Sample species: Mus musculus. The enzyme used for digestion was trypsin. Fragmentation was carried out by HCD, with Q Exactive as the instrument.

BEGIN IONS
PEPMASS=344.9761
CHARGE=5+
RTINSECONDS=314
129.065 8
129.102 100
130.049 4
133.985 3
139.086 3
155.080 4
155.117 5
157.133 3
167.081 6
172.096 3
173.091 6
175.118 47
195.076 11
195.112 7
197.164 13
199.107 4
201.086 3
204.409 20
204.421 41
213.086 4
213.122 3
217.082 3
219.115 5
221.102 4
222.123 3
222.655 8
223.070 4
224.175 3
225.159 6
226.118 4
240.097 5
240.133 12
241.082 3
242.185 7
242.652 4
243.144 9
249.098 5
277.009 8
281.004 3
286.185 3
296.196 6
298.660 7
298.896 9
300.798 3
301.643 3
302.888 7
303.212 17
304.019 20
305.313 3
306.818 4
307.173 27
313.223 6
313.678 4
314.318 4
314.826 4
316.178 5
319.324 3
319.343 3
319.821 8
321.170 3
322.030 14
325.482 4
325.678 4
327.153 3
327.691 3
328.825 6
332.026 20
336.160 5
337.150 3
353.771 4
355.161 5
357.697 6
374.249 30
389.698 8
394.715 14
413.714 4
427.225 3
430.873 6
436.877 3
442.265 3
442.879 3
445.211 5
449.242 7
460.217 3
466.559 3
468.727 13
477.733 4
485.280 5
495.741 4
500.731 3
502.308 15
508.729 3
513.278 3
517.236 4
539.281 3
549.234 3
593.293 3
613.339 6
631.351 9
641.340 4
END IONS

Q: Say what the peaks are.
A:
m/z 175.118: y1
m/z 303.212: y2
m/z 374.249: y3
m/z 502.308: y4
m/z 631.351: y5
m/z 316.178: y5++
m/z 389.698: y6++
m/z 242.185: b2
m/z 313.223: b3
m/z 442.265: b4
m/z 286.185: y2-NH3
m/z 485.280: y4-NH3
m/z 243.144: y4-NH3++
m/z 613.339: y5-H2O
m/z 307.173: y5-H2O++
m/z 357.697: y6-CH4SO++
m/z 445.211: y7-H2O++
m/z 224.175: b2-H2O
m/z 225.159: b2-NH3
m/z 296.196: b3-NH3
m/z 213.122: b4-NH3++

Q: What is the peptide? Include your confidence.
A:
- KLAEKDEEM[Oxidation]EQAKR (99%)

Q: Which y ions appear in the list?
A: y1, y2, y3, y4, y5 and y6.